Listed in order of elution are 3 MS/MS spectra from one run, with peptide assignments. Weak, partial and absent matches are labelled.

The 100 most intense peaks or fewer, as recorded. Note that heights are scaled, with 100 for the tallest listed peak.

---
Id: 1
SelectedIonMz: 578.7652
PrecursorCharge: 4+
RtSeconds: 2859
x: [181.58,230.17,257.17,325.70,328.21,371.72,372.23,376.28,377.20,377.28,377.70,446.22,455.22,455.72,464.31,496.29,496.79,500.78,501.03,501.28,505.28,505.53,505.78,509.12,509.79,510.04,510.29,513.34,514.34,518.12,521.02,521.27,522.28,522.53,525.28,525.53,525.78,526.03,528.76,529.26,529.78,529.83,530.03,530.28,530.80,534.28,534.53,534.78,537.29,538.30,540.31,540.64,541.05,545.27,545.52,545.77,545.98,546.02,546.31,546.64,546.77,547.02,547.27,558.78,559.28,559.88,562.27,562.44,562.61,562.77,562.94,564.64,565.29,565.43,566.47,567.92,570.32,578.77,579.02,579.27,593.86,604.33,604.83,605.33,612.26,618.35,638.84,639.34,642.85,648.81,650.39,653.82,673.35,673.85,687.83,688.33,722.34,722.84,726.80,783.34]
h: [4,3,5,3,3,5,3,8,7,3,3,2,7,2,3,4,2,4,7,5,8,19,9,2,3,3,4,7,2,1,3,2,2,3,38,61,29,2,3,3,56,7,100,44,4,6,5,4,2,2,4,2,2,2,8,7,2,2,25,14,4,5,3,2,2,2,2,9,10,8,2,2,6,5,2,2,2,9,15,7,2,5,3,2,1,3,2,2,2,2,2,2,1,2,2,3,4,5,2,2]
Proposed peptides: {"[TMT6plex]-SIRS[Phospho]SS[Phospho]FS[Phospho]NNIHHK[TMT6plex]": 0.70, "[TMT6plex]-S[Phospho]IRSSS[Phospho]FS[Phospho]NNIHHK[TMT6plex]": 0.10, "[TMT6plex]-SIRSS[Phospho]S[Phospho]FS[Phospho]NNIHHK[TMT6plex]": 0.05}
Same sequence; the site is what is uncertain.
Taxon: Plasmodium falciparum
Fragment assignments for the leading candidate: 230.17 = intact tag; 257.17 = y_2(2+); 325.70 = y_3(2+); 328.21 = b_4-H3PO4(2+); 371.72 = b_5-H3PO4(2+); 372.23 = b_5-H3PO4(2+)+i; 376.28 = y_1; 377.20 = b_4(2+); 377.28 = y_1+i; 377.70 = b_4(2+)+i; 455.22 = b_6-H3PO4(2+); 455.72 = b_6-H3PO4(2+)+i; 496.29 = y_6(2+); 496.79 = y_6(2+)+i; 513.34 = y_2; 514.34 = y_2+i; 528.76 = b_7-H3PO4(2+); 529.26 = b_7-H3PO4(2+)+i; 530.80 = y_7-H3PO4(2+); 578.77 = parent(4+); 579.02 = parent(4+)+i; 579.27 = parent(4+)+2i; 604.33 = y_8-H3PO4(2+); 604.83 = y_8-H3PO4(2+)+i; 605.33 = y_8-H3PO4(2+)+2i; 612.26 = b_8-H3PO4(2+); 650.39 = y_3; 687.83 = y_9-H3PO4(2+); 688.33 = y_9-H3PO4(2+)+i

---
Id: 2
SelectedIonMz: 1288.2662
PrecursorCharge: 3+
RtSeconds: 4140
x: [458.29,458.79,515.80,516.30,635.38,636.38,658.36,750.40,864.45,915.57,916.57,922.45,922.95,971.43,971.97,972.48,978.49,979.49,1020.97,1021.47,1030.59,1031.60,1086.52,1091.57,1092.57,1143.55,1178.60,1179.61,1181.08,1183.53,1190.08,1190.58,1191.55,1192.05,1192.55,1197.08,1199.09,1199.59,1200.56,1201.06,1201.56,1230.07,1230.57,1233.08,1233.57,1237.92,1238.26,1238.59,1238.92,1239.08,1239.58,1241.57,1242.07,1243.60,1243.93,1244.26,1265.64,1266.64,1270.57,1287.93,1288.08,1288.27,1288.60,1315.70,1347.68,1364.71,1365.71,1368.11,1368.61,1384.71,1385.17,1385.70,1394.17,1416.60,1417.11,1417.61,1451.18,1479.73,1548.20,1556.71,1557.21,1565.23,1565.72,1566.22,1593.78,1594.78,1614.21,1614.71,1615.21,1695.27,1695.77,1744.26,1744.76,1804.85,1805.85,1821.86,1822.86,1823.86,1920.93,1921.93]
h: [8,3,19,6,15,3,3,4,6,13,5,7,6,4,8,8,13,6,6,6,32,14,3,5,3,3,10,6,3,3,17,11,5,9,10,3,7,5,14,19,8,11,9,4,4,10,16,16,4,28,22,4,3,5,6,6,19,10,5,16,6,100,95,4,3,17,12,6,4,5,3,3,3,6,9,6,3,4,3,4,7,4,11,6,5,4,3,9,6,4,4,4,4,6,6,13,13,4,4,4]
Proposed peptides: {"[TMT6plex]-NVK[TMT6plex]DDGNNS[Phospho]SENEVGGNNDVSSLNNDC[Carbamidomethyl]VK[TMT6plex] selected as M+1": 0.85, "[TMT6plex]-NVK[TMT6plex]DDGNNSS[Phospho]ENEVGGNNDVSSLNNDC[Carbamidomethyl]VK[TMT6plex] selected as M+1": 0.15}
Same sequence; the site is what is uncertain.
Calculated mass: 3860.7729 Da
Taxon: Plasmodium falciparum
Order not shown by the fragments: N1-D4, G6-N8, S9-E13, G15-N17, C27-K29
Fragment assignments for the leading candidate: 458.29 = b_4(2+); 458.79 = b_4(2+)+i; 515.80 = b_5(2+); 516.30 = b_5(2+)+i; 635.38 = y_3; 636.38 = y_3+i; 658.36 = b_8(2+); 750.40 = y_4; 864.45 = y_5; 915.57 = b_4; 916.57 = b_4+i; 922.45 = b_13-H3PO4(2+); 922.95 = b_13-H3PO4(2+)+i; 971.43 = b_13(2+); 971.97 = b_14-H3PO4(2+); 972.48 = b_14-H3PO4(2+)+i; 978.49 = y_6; 979.49 = y_6+i; 1020.97 = b_14(2+); 1021.47 = b_14(2+)+i; 1030.59 = b_5; 1031.60 = b_5+i; 1091.57 = y_7; 1092.57 = y_7+i; 1178.60 = y_8; 1179.61 = y_8+i; 1200.56 = b_19-H3PO4(2+); 1201.06 = b_19-H3PO4(2+)+i; 1201.56 = b_19-H3PO4(2+)+2i; 1265.64 = y_9; 1266.64 = y_9+i; 1287.93 = parent(3+); 1288.27 = parent(3+)+i; 1288.60 = parent(3+)+2i; 1315.70 = b_8; 1347.68 = y_10-NH3; 1364.71 = y_10; 1365.71 = y_10+i; 1416.60 = y_24(2+); 1417.11 = y_24(2+)+i; 1417.61 = y_24(2+)+2i; 1479.73 = y_11; 1548.20 = b_25-NH3(2+); 1565.23 = b_26-H3PO4(2+); 1565.72 = b_26-H3PO4(2+)+i; 1566.22 = b_26-H3PO4(2+)+2i; 1593.78 = y_12; 1594.78 = y_12+i; 1614.21 = b_26(2+); 1614.71 = b_26(2+)+i; 1615.21 = b_26(2+)+2i; 1804.85 = y_15-NH3; 1805.85 = y_15-NH3+i; 1821.86 = y_15; 1822.86 = y_15+i; 1823.86 = y_15+2i; 1920.93 = y_16; 1921.93 = y_16+i

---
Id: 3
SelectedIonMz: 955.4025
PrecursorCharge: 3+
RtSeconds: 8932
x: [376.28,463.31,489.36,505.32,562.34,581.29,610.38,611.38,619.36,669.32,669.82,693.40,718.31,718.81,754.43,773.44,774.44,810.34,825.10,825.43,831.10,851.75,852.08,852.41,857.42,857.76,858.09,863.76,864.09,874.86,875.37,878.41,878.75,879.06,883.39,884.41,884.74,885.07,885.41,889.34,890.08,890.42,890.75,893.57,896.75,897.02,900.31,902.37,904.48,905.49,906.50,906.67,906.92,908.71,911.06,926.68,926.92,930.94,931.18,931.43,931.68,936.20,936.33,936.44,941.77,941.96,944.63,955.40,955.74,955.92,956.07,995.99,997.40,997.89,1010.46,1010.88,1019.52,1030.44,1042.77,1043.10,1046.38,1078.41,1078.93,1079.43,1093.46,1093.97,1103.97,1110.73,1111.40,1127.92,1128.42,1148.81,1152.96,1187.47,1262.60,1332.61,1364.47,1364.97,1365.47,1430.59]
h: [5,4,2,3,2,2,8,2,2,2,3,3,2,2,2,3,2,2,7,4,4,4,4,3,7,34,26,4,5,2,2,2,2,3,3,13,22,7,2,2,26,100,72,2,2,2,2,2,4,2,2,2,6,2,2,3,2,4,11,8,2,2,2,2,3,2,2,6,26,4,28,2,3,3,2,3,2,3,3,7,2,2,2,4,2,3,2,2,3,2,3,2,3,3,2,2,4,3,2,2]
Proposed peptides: {"[TMT6plex]-S[Phospho]LAS[Phospho]S[Phospho]K[TMT6plex]YS[Phospho]NEDMYFSK[TMT6plex]": 0.65, "[TMT6plex]-S[Phospho]LAS[Phospho]SK[TMT6plex]Y[Phospho]S[Phospho]NEDMYFSK[TMT6plex]": 0.10, "[TMT6plex]-S[Phospho]LASS[Phospho]K[TMT6plex]Y[Phospho]S[Phospho]NEDMYFSK[TMT6plex]": 0.05}
Same sequence; the site is what is uncertain.
Taxon: Plasmodium falciparum
Fragment assignments for the leading candidate: 376.28 = y_1; 463.31 = y_2; 581.29 = b_3; 610.38 = y_3; 611.38 = y_3+i; 669.32 = b_7-H3PO4(2+); 718.31 = b_7(2+); 718.81 = b_7(2+)+i; 773.44 = y_4; 774.44 = y_4+i; 904.48 = y_5; 905.49 = y_5+i; 906.50 = y_5+2i; 955.40 = parent(3+); 997.40 = b_12-H3PO4(2+); 997.89 = b_12-H3PO4(2+)+i; 1019.52 = y_6; 1046.38 = b_12(2+); 1078.93 = b_13-H3PO4(2+); 1079.43 = b_13-H3PO4(2+)+i; 1093.46 = y_13-H3PO4(2+); 1127.92 = b_13(2+); 1128.42 = b_13(2+)+i; 1262.60 = y_8

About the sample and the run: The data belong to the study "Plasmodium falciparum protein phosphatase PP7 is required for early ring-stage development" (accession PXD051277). Material from Plasmodium falciparum 3D7 was analysed. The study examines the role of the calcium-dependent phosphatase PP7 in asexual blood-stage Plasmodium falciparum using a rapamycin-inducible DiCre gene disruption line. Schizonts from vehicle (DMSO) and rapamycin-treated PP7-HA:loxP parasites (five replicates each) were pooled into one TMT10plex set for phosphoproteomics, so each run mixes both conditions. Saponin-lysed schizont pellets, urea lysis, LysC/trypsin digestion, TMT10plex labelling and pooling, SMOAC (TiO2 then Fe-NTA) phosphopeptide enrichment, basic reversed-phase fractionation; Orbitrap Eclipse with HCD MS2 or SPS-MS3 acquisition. Conditions of this sample: strain: 3D7 DiCre PP7-HA:loxP; material: schizonts (saponin-lysed parasite pellet); medium: RPMI 1640 with Albumax II in human erythrocytes; extract: SMOAC phosphopeptide enrichment, basic reversed-phase fractionation; tmt channels: vehicle (DMSO) vs rapamycin-induced PP7 disruption, 5 each; fraction: fraction 4. Protease for the digest: trypsin. Recorded with CID fragmentation (instrument: Orbitrap Eclipse).